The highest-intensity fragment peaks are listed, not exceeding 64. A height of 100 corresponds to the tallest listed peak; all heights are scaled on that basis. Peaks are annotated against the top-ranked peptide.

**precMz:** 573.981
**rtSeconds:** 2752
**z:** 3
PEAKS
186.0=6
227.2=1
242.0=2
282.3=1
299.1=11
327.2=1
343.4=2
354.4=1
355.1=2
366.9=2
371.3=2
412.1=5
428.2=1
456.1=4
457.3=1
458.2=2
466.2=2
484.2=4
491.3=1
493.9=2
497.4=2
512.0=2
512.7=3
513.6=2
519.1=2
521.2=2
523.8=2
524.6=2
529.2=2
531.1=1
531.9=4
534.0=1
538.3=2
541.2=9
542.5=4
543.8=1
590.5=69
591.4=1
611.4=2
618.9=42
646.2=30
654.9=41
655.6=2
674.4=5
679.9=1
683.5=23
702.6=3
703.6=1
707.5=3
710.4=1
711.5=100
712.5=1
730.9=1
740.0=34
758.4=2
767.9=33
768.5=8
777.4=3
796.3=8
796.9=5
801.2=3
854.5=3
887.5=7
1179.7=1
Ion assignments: 707.5 [y6], 854.5 [y7 +F], 590.5 [y10^2 +PEV], 654.9 [y11^2 +E], 711.5 [y12^2 +L], 767.9 [y13^2 +L], 796.3 [y14^2 +G], 186.0 [b2 +[+57.0215]-AG], 299.1 [b3 +L], 412.1 [b4 +L], 541.2 [b5 +E], 646.2 [y11-18^2 or y11-17^2]
First choice: [+57.0215]-AGLLEPEVFHLNPAR
Confidence: strong
Mods: carbamidomethylation on the N-terminus
Calculated mass: 1718.9104 Da
Share of listed intensity explained: 60%
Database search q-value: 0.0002
Taxon: Mus musculus

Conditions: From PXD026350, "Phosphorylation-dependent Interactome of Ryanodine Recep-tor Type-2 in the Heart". Source organism: Mus musculus. Protein cleavage by trypsin. Instrument: LTQ Orbitrap Discovery (fragmentation by CID). Fragment masses are of low resolution, good to about 0.5 m/z.